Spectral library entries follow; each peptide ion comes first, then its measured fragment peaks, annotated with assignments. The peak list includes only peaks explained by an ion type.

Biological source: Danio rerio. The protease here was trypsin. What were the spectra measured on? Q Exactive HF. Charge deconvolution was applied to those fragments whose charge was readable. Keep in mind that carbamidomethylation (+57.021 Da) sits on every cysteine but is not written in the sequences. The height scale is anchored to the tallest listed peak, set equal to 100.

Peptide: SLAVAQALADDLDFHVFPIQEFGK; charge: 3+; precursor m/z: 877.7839
187.108(5%) y2-NH3
201.124(76%) b2
204.135(17%) y2
242.150(11%) int(AVA)
271.139(15%) int(AQA)
272.165(100%) b3
343.236(8%) a4
351.203(18%) y3
371.232(12%) b4
480.247(8%) y4
818.441(52%) y7
939.467(10%) y16^2
939.960(17%) y16^2+i
965.501(57%) y8
996.001(17%) y17^2
1031.506(23%) y18^2
1064.573(16%) y9
1087.041(12%) y19-NH3^2
1201.622(21%) y10
1348.705(14%) y11
Match probability: 0.99

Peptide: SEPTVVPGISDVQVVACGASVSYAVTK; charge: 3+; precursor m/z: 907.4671
199.073(8%) b2-H2O
199.108(12%) int(PT)
201.123(29%) y4-NH3^2
216.098(14%) int(GAS)
228.134(13%) int(VQ)
248.160(37%) y2
268.167(13%) int(PGI)
280.166(22%) int(PTV-H2O)
289.097(9%) int(ACG)
298.177(30%) int(PTV)
347.228(13%) y3
397.243(35%) int(PTVV)
418.267(15%) y4
470.225(21%) int(PGISD)
496.241(61%) b5-H2O
514.254(48%) b5
569.289(14%) int(PGISDV)
595.308(51%) b6-H2O
613.321(49%) b6
668.363(77%) y6
697.351(55%) y14-H2O^2
749.378(8%) b8-H2O
767.427(10%) y7
854.453(70%) y8
862.451(14%) b9-H2O
925.496(19%) y9
965.502(9%) y10-NH3
982.519(98%) y10
1142.552(100%) y11
1195.593(12%) y12-H2O
1213.594(82%) y12
1295.607(19%) y13-NH3
1312.648(91%) y13
2108.062(55%) y21
Match probability: 0.99

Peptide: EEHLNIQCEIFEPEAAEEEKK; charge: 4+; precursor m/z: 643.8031
341.220(3%) int(LNI)
396.150(3%) b3
403.165(5%) int(CEI)
509.235(4%) b4
605.268(10%) b5-H2O
623.276(20%) b5
639.302(5%) precursor-H2O^4
708.368(6%) a6
710.347(4%) y12^2
718.355(6%) b6-H2O
719.345(6%) b6-NH3
733.371(5%) y6
736.366(14%) b6
804.412(8%) y7
864.416(5%) b7
933.447(4%) y8
1024.453(3%) b8
1030.506(100%) y9
1141.530(9%) y10-H2O
1159.551(9%) y10
1306.614(23%) y11
1708.777(6%) y14
Match probability: 0.99